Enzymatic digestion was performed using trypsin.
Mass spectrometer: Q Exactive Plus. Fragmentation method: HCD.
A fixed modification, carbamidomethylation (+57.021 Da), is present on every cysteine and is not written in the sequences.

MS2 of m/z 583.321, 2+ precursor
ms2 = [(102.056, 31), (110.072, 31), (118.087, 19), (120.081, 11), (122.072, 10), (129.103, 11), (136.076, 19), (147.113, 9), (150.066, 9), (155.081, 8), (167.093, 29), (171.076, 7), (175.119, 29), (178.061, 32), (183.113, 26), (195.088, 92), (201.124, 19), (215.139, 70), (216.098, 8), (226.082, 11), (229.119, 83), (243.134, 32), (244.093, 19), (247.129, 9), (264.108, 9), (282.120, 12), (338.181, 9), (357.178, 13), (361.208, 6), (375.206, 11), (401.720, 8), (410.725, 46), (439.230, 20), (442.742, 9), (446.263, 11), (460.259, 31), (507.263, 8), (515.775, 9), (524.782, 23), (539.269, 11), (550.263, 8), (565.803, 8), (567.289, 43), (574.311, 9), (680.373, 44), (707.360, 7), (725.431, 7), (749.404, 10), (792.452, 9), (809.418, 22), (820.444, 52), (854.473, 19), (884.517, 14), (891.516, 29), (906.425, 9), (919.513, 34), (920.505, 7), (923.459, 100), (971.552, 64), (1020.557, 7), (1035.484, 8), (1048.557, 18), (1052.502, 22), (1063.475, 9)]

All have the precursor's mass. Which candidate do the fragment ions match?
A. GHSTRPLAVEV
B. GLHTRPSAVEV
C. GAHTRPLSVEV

A, GHSTRPLAVEV. Series b and y, matched ions: 15 for A, 10 for B and 8 for C.

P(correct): 99%
Fragment matches:
102.056	imm. E
110.072	imm. H
118.087	y1
167.093	a2
195.088	b2
229.119	y2-H2O
247.129	y2
264.108	b3-H2O
282.120	b3
375.206	b7^2
401.720	b8-H2O^2
410.725	b8^2
460.259	b9^2
515.775	b10-H2O^2
524.782	b10^2
539.269	b5
574.311	precursor-H2O^2
749.404	b7
792.452	a8
820.444	b8
884.517	y8
891.516	a9
919.513	b9
971.552	y9
1020.557	a10
1048.557	b10